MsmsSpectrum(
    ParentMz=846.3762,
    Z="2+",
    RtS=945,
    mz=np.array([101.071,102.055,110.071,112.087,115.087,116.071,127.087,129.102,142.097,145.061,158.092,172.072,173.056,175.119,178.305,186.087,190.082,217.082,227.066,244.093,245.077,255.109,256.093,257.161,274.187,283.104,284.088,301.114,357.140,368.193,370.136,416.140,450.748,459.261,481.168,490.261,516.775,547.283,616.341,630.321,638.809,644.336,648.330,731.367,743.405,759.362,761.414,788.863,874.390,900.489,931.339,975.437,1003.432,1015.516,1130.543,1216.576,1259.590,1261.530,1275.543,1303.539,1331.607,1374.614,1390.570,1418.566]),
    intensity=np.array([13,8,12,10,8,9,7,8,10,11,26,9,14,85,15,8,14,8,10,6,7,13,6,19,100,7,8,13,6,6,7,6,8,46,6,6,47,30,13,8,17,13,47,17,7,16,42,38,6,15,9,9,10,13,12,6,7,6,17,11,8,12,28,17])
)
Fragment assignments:
y1 +R	175.119
y2 +V	274.187
y4 +SE	490.261
y5 +G	547.283
y6 +T	648.330
y7 +L	761.414
y8^2 +R	459.261
y9^2 +D	516.775
y11^2 +ED	638.809
y14^2 +GQD	788.863
b2 +DG	173.056
b3 +Q	301.114
b4 +D	416.140
b8	931.339
b13	1418.566
y1-NH3	158.092
y2-NH3	257.161
y6-H2O	630.321
y7-H2O	743.405
y8-NH3	900.489
y8-NH3^2	450.748
y9-NH3	1015.516
y10-NH3	1130.543
y11-NH3	1259.590
y12-NH3	1374.614
b3-H2O	283.104
b3-NH3	284.088
a2	145.061
a13	1390.570
int GQ	186.087
int SE	217.082
int DE-H2O	227.066
int QD	244.093
int DE	245.077
imm. Q	101.071
imm. E	102.055
imm. R-NH3	112.087
Interpretation: DGQDEDDRLTGSEVR 99%
Mass error: -0.9 ppm | Matched intensity: 74% | Backbone bonds with an ion: 12 of 14 | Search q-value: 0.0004 | Protein match: Collagen IV NC1 domain-containing protein (O3P69_006573, A0AAW0U358) | Position in protein: 190-204 | Species: Scylla paramamosain | Residues the ladder does not order: E5-D6, S12-E13

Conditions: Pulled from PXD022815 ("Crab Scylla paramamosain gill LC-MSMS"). Source species: Scylla paramamosain. Enzyme used for proteolysis: trypsin. MS2 spectra: HCD, acquired on Orbitrap Fusion Lumos.